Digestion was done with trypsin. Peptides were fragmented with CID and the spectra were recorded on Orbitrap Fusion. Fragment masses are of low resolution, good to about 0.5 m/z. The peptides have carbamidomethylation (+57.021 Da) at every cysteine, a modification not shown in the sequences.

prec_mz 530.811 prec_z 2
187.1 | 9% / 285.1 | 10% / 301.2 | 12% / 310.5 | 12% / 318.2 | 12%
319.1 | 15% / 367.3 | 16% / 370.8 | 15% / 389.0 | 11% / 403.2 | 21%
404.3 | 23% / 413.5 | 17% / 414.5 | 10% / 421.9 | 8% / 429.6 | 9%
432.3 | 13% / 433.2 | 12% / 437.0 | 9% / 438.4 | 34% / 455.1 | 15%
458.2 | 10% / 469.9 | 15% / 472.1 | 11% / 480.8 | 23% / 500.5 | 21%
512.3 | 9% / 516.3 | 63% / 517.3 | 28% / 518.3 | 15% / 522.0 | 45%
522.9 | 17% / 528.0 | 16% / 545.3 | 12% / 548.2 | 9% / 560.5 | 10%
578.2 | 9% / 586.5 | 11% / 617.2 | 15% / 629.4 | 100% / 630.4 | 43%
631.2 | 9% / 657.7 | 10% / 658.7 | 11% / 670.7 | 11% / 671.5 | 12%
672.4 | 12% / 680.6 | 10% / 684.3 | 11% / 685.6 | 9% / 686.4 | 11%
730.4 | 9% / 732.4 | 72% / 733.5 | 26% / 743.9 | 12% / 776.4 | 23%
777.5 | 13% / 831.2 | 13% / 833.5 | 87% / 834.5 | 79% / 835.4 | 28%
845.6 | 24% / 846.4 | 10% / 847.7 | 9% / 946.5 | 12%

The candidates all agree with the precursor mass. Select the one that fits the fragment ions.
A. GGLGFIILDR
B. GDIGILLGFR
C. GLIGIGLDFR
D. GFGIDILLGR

(A)
Ion types: b and y; matched: 11 for A, 0 for B, 3 for C and 2 for D.

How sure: 99%
Interpreted peaks: b4 (285.1); y6++ (389.0); y3 (403.2); b5 (432.3); y4 (516.3); y4 iso1 (517.3); precursor-H2O++ (522.0); b6 (545.3); y5 (629.4); y5 iso1 (630.4); y6 (776.4); y6 iso1 (777.5); y7 (833.5); y8 (946.5)